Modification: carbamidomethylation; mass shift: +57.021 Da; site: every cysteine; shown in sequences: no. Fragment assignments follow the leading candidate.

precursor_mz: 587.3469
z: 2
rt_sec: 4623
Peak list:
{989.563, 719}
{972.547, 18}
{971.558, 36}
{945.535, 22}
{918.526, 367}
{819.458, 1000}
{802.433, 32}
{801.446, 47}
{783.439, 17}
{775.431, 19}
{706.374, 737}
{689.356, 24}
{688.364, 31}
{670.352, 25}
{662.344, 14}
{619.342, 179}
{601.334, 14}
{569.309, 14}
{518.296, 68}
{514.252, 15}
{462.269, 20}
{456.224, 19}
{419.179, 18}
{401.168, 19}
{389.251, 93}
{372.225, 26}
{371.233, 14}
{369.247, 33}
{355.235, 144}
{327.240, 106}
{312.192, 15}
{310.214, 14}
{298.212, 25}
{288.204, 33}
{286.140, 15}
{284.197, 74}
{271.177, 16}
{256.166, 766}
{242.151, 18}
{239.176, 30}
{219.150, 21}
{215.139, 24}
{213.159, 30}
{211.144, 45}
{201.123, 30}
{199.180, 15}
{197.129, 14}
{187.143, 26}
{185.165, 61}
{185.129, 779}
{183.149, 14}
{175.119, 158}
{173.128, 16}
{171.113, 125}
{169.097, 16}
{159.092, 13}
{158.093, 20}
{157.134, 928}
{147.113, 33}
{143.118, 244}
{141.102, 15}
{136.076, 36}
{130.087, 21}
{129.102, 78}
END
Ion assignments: 175.119 -> y1 +R; 288.204 -> y2 +I; 389.251 -> y3 +T; 518.296 -> y4 +E; 619.342 -> y5 +T; 706.374 -> y6 +S; 819.458 -> y7 +L; 918.526 -> y8 +V; 989.563 -> y9 +A; 185.129 -> b2 +AI; 256.166 -> b3 +A; 355.235 -> b4 +V; 158.093 -> y1-NH3; 271.177 -> y2-NH3; 372.225 -> y3-NH3; 601.334 -> y5-H2O; 688.364 -> y6-H2O; 801.446 -> y7-H2O; 802.433 -> y7-NH3; 971.558 -> y9-H2O; 157.134 -> a2; 327.240 -> a4; 143.118 -> int. AV-CO; 171.113 -> int. AV; 173.128 -> int. LS-CO; 185.165 -> int. VL-CO; 187.143 -> int. TI-CO; 197.129 -> int. TI-H2O; 201.123 -> int. LS; 213.159 -> int. VL; 215.139 -> int. TI; 284.197 -> int. IAV; 419.179 -> int. STET
Top hit: AIAVLSTETIR
How sure: 99%
Competing matches: none
Chemical formula: C51H92N14O17
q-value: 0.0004
Source protein: Superoxide dismutase [Cu-Zn] (time, Q08J22)
Protein positions: 26-36
Measured neutral mass: 1172.679 Da
Residues the ladder does not order: A1-I2

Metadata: Sample origin: Bombyx mori. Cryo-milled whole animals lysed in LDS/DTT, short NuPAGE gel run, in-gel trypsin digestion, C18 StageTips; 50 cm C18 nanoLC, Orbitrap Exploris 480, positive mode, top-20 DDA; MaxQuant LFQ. Sample details: material: whole animal; time: egg, freshly laid (white); stage: egg. The digestion used trypsin. Acquired on Orbitrap Exploris 480 with HCD.